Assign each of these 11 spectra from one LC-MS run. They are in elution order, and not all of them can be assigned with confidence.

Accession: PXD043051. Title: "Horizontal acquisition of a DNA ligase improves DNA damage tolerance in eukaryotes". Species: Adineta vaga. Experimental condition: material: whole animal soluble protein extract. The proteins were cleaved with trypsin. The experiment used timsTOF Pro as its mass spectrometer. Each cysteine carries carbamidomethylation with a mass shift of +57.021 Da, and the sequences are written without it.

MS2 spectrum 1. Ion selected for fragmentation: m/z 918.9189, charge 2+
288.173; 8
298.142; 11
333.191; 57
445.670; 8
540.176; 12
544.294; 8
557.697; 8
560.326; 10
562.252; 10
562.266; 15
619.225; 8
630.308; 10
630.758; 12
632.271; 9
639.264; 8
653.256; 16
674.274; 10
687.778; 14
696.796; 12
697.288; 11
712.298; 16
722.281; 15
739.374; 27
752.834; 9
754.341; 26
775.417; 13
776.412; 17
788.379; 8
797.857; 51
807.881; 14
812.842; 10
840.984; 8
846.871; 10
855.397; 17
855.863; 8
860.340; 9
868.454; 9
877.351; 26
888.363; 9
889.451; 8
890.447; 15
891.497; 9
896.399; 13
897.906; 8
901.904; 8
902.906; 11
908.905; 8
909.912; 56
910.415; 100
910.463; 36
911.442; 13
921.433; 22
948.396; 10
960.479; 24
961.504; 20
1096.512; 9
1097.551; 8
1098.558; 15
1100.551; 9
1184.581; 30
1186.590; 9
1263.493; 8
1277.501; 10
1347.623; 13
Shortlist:
- EISCYSHANSQNLWK	75%
Marked peaks: 333.191 y2, 560.326 y4, 775.417 y6, 889.451 y7, 960.479 y8, 1097.551 y9, 1184.581 y10, 1347.623 y11, 754.341 y12²⁺, 797.857 y13²⁺, 653.256 b5, 877.351 b7, 948.396 b8, 1277.501 b11, 639.264 b11²⁺, 752.834 b13²⁺, 722.281 b6-H2O, 630.758 b11-NH3²⁺, 687.778 b12-NH3²⁺, 909.912 parent-H2O²⁺, 910.415 parent-NH3²⁺

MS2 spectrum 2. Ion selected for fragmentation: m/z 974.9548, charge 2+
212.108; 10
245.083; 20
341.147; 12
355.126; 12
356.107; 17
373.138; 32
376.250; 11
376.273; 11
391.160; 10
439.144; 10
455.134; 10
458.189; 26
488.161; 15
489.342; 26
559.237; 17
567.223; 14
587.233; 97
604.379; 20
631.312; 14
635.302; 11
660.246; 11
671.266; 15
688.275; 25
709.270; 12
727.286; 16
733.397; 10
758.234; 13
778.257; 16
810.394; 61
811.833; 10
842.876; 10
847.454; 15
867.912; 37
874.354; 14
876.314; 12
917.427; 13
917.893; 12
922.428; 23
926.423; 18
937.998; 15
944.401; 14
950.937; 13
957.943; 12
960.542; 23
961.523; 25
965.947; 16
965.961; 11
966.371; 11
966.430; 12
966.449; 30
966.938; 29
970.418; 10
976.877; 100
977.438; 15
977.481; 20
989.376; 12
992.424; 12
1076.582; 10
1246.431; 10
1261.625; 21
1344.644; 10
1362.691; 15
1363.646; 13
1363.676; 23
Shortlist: none found

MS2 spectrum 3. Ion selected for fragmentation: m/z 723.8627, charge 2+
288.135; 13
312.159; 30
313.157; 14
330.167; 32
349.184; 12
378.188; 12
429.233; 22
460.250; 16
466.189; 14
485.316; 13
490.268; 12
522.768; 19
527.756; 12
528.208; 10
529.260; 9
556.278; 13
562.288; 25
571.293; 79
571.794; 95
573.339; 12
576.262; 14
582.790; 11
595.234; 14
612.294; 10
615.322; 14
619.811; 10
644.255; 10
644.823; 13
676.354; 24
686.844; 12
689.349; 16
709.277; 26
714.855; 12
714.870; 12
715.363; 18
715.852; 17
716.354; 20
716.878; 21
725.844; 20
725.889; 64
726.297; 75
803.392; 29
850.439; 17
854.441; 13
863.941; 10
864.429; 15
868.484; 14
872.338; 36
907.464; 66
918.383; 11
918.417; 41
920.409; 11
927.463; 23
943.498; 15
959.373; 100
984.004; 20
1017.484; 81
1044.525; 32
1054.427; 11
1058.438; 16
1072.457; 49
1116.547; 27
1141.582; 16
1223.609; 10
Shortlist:
- DTLVVDNIDDAQK as its M+1 isotope	99%
Theoretical neutral mass: 1444.7046 Da
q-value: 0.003
Residues the ladder does not order: D1-T2, D9-K13
Marked peaks: 576.262 y5, 689.349 y6, 803.392 y7, 918.417 y8, 1017.484 y9, 1116.547 y10, 615.322 y11²⁺, 330.167 b3, 429.233 b4, 312.159 b3-H2O, 714.855 parent-NH3²⁺, 715.363 parent-NH3²⁺ iso1

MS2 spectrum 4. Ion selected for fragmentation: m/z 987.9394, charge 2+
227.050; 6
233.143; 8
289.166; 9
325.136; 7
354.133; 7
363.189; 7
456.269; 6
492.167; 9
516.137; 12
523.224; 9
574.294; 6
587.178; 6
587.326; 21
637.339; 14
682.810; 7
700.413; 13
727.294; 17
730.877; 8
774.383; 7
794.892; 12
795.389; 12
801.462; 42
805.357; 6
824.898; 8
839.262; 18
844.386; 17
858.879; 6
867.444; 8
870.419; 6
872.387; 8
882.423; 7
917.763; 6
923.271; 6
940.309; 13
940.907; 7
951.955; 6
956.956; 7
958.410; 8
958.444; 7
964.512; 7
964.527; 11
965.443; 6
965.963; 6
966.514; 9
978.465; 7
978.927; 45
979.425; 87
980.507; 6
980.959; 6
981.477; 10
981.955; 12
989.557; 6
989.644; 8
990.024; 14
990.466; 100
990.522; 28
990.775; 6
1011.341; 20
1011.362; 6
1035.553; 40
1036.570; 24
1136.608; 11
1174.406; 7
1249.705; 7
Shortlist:
- CQ[Ammonia-loss]DEADHTAYTINLANR	75%
Marked peaks: 289.166 y2, 587.326 y5, 700.413 y6, 801.462 y7, 964.527 y8, 1035.553 y9, 1136.608 y10, 637.339 y11²⁺, 794.892 y14²⁺, 516.137 b4, 587.178 b5, 839.262 b7, 940.309 b8, 1011.341 b9, 1174.406 b10, 923.271 b8-NH3, 978.927 parent-H2O²⁺, 979.425 parent-NH3²⁺, 795.389 y14²⁺ iso1

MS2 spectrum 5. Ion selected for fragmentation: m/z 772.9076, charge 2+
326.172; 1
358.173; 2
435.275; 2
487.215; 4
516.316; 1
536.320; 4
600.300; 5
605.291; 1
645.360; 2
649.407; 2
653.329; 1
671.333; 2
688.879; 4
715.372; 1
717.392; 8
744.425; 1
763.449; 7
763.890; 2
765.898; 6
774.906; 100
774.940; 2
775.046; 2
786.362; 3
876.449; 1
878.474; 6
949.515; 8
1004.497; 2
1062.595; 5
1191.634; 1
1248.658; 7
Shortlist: no reliable match

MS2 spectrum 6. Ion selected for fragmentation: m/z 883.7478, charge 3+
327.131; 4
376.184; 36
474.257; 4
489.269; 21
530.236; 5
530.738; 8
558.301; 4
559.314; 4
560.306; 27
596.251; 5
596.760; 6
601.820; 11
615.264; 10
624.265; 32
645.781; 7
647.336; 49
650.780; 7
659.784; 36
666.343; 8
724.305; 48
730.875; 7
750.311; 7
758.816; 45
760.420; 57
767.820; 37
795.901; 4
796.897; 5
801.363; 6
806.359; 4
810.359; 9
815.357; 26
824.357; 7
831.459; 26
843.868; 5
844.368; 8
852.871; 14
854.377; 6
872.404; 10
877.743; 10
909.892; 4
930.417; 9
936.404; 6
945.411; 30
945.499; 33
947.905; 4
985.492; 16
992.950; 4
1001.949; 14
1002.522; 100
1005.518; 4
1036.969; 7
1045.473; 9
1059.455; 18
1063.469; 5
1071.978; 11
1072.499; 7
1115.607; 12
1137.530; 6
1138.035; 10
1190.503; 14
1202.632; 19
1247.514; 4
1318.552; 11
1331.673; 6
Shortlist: no confident match

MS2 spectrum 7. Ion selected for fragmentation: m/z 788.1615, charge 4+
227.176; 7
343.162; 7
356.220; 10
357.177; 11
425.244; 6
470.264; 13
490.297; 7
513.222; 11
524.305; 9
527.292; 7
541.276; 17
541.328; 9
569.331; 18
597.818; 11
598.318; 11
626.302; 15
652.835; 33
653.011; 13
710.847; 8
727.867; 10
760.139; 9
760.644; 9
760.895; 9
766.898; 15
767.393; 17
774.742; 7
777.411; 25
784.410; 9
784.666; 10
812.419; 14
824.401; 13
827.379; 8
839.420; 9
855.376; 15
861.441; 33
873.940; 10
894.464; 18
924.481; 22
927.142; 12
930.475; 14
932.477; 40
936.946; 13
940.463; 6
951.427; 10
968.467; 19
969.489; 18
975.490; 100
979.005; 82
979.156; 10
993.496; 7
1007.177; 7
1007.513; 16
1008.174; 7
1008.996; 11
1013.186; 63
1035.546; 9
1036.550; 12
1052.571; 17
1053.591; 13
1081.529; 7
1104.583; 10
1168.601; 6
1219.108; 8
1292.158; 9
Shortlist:
- ILENVFNNHLPLVDLDHDKFGVETTLR as its M+1 isotope	45%
- ILENVFNN[Deamidated]HLPLVDLDHDKFGVETTLR	15%
- ILENVFN[Deamidated]NHLPLVDLDHDKFGVETTLR	10%
Either deamidation, or the instrument picked a heavier isotope.
Marked peaks for the leading candidate: 490.297 y4, 227.176 b2, 356.220 b3, 470.264 b4, 569.331 b5, 541.276 b9²⁺, 597.818 b10²⁺, 598.318 b10²⁺ iso1

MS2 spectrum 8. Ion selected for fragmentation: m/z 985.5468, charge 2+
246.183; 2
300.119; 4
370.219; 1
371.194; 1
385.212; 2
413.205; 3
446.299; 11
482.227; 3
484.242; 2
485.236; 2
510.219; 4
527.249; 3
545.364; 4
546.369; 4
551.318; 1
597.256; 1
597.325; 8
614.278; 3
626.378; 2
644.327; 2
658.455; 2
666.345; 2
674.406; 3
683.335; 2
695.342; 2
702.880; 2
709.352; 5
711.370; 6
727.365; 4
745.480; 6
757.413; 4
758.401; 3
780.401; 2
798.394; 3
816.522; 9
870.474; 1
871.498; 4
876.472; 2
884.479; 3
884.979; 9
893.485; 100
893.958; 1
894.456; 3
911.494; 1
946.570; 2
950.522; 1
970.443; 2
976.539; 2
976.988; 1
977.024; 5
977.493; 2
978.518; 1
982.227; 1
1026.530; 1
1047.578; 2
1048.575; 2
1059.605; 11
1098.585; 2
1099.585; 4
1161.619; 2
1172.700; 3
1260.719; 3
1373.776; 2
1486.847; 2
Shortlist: no reliable match

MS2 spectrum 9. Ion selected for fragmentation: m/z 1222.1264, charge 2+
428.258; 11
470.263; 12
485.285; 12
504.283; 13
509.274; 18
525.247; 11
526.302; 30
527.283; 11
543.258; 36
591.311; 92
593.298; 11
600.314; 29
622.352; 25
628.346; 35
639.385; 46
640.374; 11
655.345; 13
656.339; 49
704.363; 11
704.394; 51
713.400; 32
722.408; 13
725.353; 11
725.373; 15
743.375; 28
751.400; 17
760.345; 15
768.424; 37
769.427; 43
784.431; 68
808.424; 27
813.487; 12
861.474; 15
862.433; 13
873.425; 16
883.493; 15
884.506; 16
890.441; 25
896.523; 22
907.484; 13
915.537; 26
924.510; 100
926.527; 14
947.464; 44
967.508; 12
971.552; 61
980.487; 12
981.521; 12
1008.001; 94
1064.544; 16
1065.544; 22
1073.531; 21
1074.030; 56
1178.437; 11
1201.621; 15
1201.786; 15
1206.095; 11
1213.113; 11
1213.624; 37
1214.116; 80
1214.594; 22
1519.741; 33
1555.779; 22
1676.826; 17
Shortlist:
- IGQLNLEGVGFNADGPVITNEQR as its M+2 isotope	45%
- IGQLNLEGVGFNADGPVITN[Deamidated]EQR as its M+1 isotope	10%
- IGQLNLEGVGFN[Deamidated]ADGPVITNEQR as its M+1 isotope	10%
Either deamidation, or the instrument picked a heavier isotope.
Marked peaks for the leading candidate: 600.314 y11²⁺, 526.302 b5, 639.385 b6, 768.424 b7, 924.510 b9, 981.521 b10, 743.375 y6-NH3, 591.311 y11-H2O²⁺, 509.274 b5-NH3, 622.352 b6-NH3, 751.400 b7-NH3, 808.424 b8-NH3, 907.484 b9-NH3, 896.523 a9, 470.263 internal LNLE, 769.427 b7 iso1

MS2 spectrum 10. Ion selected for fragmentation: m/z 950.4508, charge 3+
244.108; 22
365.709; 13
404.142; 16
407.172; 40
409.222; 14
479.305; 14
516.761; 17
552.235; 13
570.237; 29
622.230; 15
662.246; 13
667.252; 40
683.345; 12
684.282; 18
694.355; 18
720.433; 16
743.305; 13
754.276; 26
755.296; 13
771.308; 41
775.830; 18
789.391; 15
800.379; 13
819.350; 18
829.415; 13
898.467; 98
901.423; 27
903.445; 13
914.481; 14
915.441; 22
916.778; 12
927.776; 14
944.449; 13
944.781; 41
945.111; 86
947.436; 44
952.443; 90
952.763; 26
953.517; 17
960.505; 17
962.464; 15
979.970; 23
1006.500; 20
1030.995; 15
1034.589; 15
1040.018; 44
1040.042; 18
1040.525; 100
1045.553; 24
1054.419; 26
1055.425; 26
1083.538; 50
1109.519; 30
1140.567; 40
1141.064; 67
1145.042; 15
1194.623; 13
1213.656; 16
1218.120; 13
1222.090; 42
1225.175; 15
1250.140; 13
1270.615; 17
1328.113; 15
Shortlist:
- WGYYNSPADPDRQSYTQ[Deamidated]VLEAFLK	75%
- WGYYNSPADPDRQ[Deamidated]SYTQVLEAFLK	5%
The peaks do not settle the modification site.
Marked peaks for the leading candidate: 720.433 y6, 898.467 y15²⁺, 1040.018 y18²⁺, 1083.538 y19²⁺, 1140.567 y20²⁺, 1222.090 y21²⁺, 244.108 b2, 407.172 b3, 570.237 b4, 684.282 b5, 771.308 b6, 1054.419 b9, 775.830 b13²⁺, 819.350 b14²⁺, 1194.623 y10-H2O, 552.235 b4-H2O, 667.252 b5-NH3, 754.276 b6-NH3, 944.449 parent-H2O³⁺, 944.781 parent-NH3³⁺, 945.111 parent-NH3³⁺ iso1, 1040.525 y18²⁺ iso1, 1055.425 b9 iso1, 1141.064 y20²⁺ iso1

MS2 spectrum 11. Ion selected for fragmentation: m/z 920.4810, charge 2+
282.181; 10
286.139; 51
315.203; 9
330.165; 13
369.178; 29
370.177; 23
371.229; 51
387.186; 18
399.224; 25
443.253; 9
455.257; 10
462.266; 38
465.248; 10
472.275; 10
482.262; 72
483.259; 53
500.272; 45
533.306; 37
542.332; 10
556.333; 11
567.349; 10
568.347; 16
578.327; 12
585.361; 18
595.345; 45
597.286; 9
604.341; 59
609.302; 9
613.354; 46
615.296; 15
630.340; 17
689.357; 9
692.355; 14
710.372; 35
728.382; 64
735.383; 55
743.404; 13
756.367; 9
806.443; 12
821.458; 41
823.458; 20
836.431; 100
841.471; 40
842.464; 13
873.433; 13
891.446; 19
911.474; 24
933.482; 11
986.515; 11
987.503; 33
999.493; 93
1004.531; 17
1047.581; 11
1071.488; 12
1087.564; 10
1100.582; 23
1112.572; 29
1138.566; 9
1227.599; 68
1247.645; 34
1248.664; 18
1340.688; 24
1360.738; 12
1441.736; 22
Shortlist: unassigned